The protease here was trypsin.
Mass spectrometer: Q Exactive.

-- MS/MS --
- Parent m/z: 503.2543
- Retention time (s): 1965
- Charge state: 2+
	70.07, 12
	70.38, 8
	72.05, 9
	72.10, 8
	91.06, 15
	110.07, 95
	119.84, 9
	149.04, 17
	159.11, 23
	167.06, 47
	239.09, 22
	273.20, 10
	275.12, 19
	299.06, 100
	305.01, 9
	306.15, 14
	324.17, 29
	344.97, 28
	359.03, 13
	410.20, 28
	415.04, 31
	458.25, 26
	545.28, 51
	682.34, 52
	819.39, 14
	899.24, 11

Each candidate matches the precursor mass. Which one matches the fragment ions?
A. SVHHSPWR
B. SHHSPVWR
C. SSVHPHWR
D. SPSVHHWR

SVHHSPWR (A).

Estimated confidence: secure
Labelled peaks:
70.07 Imm-P
110.07 Imm-H
159.11 a2
275.12 internal-HH
306.15 b3-H2O
324.17 b3
410.20 y6++
458.25 y3
545.28 y4
682.34 y5
819.39 y6